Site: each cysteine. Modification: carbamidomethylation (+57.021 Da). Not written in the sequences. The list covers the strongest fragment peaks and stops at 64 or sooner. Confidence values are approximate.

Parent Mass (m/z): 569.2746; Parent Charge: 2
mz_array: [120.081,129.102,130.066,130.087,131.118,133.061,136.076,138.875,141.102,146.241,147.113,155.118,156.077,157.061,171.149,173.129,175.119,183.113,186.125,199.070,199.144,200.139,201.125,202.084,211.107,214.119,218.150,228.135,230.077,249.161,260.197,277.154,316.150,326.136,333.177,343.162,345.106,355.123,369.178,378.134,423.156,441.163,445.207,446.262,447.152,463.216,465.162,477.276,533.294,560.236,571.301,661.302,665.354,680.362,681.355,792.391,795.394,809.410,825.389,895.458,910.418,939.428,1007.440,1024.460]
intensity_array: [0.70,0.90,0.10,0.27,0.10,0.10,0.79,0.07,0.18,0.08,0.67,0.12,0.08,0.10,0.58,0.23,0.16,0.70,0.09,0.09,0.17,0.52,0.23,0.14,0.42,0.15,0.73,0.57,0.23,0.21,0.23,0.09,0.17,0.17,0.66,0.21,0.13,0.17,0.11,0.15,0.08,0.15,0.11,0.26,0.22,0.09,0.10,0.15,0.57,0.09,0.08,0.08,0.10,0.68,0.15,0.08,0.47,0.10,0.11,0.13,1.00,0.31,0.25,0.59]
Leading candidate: LNDDFSIDAK (almost certain, 99%)
Chemical formula: C49H76N12O19; Calculated monoisotopic mass: 1136.5350 Da; Matched intensity: 61%; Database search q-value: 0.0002; Precursor neutral mass: 1136.535 Da; Stretches of unproven order: none
Ions assigned: F immonium 120.081 | y1-H2O+ 129.102 | y1-NH3+ 130.087 | y1+ 147.113 | a2+ 200.139 | y2-NH3+ 201.125 | int. ND-CO 202.084 | b2-NH3+ 211.107 | y2+ 218.150 | b2+ 228.135 | int. ND 230.077 | y3-NH3+ 316.150 | b3-NH3+ 326.136 | y3+ 333.177 | b3+ 343.162 | int. NDD 345.106 | b4-NH3+ 441.163 | y4+ 446.262 | int. DDFS 465.162 | y5+ 533.294 | y6+ 680.362 | y7+ 795.394 | y8+ 910.418 | y9-NH3+ 1007.440 | y9+ 1024.460

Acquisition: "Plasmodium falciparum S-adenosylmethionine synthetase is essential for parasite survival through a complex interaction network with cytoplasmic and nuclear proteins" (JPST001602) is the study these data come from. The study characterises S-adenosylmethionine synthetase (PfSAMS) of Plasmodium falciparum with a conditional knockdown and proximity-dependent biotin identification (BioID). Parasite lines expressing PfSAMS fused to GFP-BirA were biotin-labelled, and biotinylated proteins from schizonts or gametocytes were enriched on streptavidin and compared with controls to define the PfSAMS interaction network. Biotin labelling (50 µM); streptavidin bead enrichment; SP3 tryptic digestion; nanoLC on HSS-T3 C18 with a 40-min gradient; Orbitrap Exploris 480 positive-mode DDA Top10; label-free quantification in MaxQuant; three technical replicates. Sample conditions: organism: Plasmodium falciparum; strain: NF54; extract: streptavidin pull-down of biotinylated proteins; method: nanoLC-MS/MS Orbitrap Exploris 480 DDA positive mode. Digestion enzyme: trypsin. The data were collected using HCD fragmentation.